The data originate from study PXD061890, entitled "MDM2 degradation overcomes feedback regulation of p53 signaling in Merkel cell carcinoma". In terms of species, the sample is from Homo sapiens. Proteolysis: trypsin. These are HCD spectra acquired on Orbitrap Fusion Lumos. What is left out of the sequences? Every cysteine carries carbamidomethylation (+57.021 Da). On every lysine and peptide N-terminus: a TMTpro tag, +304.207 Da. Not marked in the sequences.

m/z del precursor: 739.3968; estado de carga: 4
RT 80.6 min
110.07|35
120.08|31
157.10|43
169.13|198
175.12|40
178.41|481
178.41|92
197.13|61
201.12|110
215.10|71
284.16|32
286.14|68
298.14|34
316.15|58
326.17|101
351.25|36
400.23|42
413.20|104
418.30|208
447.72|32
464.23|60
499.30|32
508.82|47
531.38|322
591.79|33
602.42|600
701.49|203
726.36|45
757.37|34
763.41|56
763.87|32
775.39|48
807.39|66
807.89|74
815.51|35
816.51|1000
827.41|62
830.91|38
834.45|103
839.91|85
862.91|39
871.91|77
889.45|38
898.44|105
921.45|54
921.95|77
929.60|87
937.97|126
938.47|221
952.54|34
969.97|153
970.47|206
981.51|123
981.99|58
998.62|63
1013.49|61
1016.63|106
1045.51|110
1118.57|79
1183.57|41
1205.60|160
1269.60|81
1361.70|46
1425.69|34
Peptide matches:
#1 LIAVDISPVESTGVSHFATYVAAM[Oxidation]R, probability 0.99
Modified residues: oxidation on M24; Molecular formula: C126[13C]7H213N31[15N]2O40S; Calculated monoisotopic mass: 2953.5544 Da; Share of listed intensity explained: 87%; Source protein: sn-1-specific diacylglycerol lipase ABHD11 (ABHD11, Q8NFV4); Observed mass: 2953.558 Da; Stretches of unproven order: G13-V14, Y20-V21, A22-M24
Identified fragments: 110.07: immonium H, 120.08: immonium F, 157.10: int. GV, 169.13: int. PV-CO, 175.12: y1, 197.13: int. PV, 201.12: int. IS, 215.10: int. VD, 284.16: int. SPV, 286.14: int. AVD, 298.14: int. DIS-H2O, 316.15: int. DIS, 326.17: int. PVE, 400.23: y4-CH4SO, 413.20: int. DISP, 418.30: b1, 464.23: y4, 499.30: y5-CH4SO, 531.38: b2, 591.79: y10++, 602.42: b3, 701.49: b4, 726.36: y6, 763.41: y7-CH4SO, 763.87: y14++, 775.39: y15-CH4SO++, 807.39: y15++, 807.89: y15++ iso1, 816.51: b5, 827.41: y7, 834.45: y8-CH4SO, 839.91: y16-CH4SO++, 862.91: y16-H2O++, 871.91: y16++, 889.45: y17-CH4SO++, 898.44: y8, 921.45: y17++, 921.95: y17++ iso1, 929.60: b6, 937.97: y18-CH4SO++, 938.47: y18-CH4SO++ iso1, 969.97: y18++, 970.47: y18++ iso1, 981.51: y9-CH4SO, 998.62: b7-H2O, 1013.49: y19++, 1016.63: b7, 1045.51: y9, 1118.57: y10-CH4SO, 1205.60: y11-CH4SO, 1269.60: y11, 1361.70: y13-CH4SO, 1425.69: y13